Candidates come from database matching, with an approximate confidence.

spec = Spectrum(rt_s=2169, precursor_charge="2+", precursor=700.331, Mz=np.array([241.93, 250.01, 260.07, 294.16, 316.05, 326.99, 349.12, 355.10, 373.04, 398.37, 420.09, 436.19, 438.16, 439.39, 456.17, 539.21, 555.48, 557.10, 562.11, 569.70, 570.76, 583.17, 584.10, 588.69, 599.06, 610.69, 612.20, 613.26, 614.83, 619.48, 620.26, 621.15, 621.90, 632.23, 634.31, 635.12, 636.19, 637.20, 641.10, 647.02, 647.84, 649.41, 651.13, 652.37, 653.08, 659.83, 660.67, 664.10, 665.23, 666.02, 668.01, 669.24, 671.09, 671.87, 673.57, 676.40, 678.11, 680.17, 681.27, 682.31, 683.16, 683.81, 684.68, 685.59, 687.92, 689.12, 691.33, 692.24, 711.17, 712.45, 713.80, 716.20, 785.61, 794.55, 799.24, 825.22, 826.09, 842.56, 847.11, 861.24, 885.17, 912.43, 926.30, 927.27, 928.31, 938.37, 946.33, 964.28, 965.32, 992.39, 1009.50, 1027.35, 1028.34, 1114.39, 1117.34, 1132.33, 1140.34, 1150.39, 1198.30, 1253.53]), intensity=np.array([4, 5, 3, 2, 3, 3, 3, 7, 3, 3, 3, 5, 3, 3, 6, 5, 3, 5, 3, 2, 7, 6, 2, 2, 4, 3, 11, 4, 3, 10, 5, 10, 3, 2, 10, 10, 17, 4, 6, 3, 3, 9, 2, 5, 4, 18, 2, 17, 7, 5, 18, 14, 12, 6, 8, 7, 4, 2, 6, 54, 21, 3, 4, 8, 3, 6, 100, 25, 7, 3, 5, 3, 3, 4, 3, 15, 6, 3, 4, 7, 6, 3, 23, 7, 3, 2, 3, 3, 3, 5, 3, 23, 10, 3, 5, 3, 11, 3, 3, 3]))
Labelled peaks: {"b(3)-H2O": 241.93, "y(2)": 250.01, "b(3)": 260.07, "y(3)": 349.12, "b(4)-H2O": 355.10, "b(4)": 373.04, "y(4)": 436.19, "b(5)-H2O": 456.17, "b(6)-H2O": 557.10, "y(5)": 583.17, "y(5) M+1": 584.10, "y(11)-H2O++": 612.20, "y(11)++": 621.15, "b(7)-H2O": 671.09, "b(7)": 689.12, "p-H2O++": 691.33, "y(6)": 711.17, "b(8)-H2O": 799.24, "y(7)": 825.22, "y(7) M+1": 826.09, "y(8)": 926.30, "y(8) M+1": 927.27, "b(9)-H2O": 946.33, "b(9)": 964.28, "y(9)": 1027.35, "y(9) M+1": 1028.34, "y(10)": 1140.34, "b(11)": 1150.39, "b(12)": 1253.53}
Peptide call: TGTLTTNQM(ox)SVCK
Reliability: 99%
Molecular formula: C55H98N16O22S2
Monoisotopic mass: 1398.6483 Da
Share of listed intensity explained: 40%
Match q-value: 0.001
Neutral mass: 1398.647 Da

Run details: The sample was digested using trypsin. Fragmentation used: CID. Fragments were measured at unit resolution, so match them within 0.5 m/z.